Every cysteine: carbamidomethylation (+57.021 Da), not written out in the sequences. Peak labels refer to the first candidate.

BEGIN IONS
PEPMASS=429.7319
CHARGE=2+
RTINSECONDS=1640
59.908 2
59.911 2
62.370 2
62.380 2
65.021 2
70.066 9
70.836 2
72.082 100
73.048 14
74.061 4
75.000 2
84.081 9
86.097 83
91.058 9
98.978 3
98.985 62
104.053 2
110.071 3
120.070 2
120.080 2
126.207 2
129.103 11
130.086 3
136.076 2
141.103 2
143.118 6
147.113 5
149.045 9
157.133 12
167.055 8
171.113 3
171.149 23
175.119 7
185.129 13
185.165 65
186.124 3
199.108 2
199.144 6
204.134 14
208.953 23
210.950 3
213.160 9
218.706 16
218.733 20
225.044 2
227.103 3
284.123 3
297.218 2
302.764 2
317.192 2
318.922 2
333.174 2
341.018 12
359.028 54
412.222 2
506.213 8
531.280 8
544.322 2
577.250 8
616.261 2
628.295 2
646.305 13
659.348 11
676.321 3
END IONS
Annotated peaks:
| m/z | ion |
|---|---|
| 147.113 | y1 +K |
| 204.134 | y2 +G |
| 333.174 | y3 +E |
| 531.280 | y5 +TP |
| 646.305 | y6 +D |
| 213.160 | b2 +VI |
| 129.103 | y1-18 |
| 130.086 | y1-17 |
| 186.124 | y2-18 |
| 412.222 | y4-18 |
| 628.295 | y6-18 |
| 185.165 | a2 |
| 171.113 | int. TP-28 |
| 199.108 | int. TP |
| 227.103 | int. PE |
| 284.123 | int. PEG |
| 70.066 | Imm-P |
| 72.082 | Imm-V |
| 74.061 | Imm-T |
| 84.081 | Imm-K-17 |
| 86.097 | Imm-L/I |
Match: VIDTPEGK (99%)
Theoretical neutral mass: 857.4494 Da
Precursor mass error: -0.2 ppm
Explained intensity: 49%
Cleavages seen: 5 of 7
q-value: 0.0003
From protein: Glycogen phosphorylase (Glyp, Q9XTL9)
Residues: 207-214
Protein's organism: Drosophila melanogaster
Order not fixed by the main ion series: V1-I2, T4-P5

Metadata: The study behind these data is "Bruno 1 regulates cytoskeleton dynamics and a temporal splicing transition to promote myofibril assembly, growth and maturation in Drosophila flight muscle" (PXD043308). The sample was prepared from Drosophila melanogaster. Experimental condition: material: flight muscle. Peptides were generated by digestion with trypsin. Fragmentation: HCD; instrument: Q Exactive HF.